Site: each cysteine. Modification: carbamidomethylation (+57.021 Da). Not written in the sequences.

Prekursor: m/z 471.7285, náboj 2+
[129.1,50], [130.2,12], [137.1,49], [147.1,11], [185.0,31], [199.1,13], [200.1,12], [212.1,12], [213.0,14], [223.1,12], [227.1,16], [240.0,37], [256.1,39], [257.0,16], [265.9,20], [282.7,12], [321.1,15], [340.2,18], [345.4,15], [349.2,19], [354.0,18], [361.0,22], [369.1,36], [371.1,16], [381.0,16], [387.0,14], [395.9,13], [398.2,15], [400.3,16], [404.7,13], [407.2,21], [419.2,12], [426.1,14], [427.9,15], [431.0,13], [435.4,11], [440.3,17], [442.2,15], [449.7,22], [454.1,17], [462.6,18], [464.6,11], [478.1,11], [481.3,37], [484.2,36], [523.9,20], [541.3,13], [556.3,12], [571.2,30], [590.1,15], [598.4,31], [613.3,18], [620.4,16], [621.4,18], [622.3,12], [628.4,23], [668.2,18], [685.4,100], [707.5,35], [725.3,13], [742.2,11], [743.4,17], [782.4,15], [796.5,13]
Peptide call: EQSNDIAR(+10) (very strong)
Mods: a heavy SILAC label on R8
Chemical formula: C30[13C]6H61N9[15N]4O16
Monoisotopic mass: 941.4442 Da
Explained intensity: 26%
Bonds covered: 6 of 7
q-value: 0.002
Organism: Homo sapiens
Neutral mass: 941.442 Da
Order not fixed by the main ion series: E1-Q2
Ion assignments: 185.0 [y1+], 256.1 [y2+], 369.1 [y3+], 484.2 [y4+], 598.4 [y5+], 685.4 [y6+], 240.0 [b2-H2O+], 442.2 [b4-NH3+], 462.6 [p-H2O++]

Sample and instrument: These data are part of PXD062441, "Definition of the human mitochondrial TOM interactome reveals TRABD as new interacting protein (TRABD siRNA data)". The sample material stems from Homo sapiens. The sample: strain: HEK293 Flp-In T-REx; material: whole cell lysate; medium: SILAC DMEM high glucose with 10% dialyzed FBS; time: 72 h after siRNA transfection; silac mix: TRABD siRNA versus non-targeting siRNA. The proteins had been digested by trypsin. Precursors were fragmented using HCD; instrument: Orbitrap Ascend. MS2 resolution: low (0.5 m/z tolerance).